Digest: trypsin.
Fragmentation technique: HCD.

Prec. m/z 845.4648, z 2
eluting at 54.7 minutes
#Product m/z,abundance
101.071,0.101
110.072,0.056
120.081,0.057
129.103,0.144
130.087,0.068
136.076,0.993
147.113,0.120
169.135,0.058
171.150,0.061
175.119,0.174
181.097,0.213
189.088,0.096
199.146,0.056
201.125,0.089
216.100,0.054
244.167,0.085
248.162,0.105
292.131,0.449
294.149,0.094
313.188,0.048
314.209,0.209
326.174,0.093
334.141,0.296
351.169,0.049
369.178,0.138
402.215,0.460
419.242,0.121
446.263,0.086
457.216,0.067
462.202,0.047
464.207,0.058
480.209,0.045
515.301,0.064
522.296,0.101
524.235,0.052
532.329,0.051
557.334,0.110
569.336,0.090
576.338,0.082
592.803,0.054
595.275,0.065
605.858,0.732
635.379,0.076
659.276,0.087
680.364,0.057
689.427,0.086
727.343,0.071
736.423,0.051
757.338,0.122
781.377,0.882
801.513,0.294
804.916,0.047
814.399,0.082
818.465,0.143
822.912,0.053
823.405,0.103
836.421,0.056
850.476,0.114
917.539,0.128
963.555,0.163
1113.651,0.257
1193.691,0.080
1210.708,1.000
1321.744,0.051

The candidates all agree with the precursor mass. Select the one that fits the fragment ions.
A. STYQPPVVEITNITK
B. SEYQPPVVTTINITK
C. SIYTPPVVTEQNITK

STYQPPVVEITNITK, labeled A. How many b and y ions match? 12 for A, 3 for B and 3 for C.

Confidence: 0.99
Matched peaks:
imm(Q): 101.071
y(1)-H2O: 129.103
y(1)-NH3: 130.087
imm(Y): 136.076
y(1): 147.113
int VV-CO: 171.150
b(2): 189.088
int VV: 199.146
int TN: 216.100
y(2): 248.162
int YQ: 292.131
b(3)-H2O: 334.141
b(4)-H2O: 462.202
b(4): 480.209
int PPVVE: 522.296
y(10)++: 557.334
y(5): 576.338
y(11)++: 605.858
int PPVVEI: 635.379
y(6): 689.427
y(7): 818.465
y(8): 917.539
y(10): 1113.651
y(11)-NH3: 1193.691
y(11): 1210.708
y(12)-NH3: 1321.744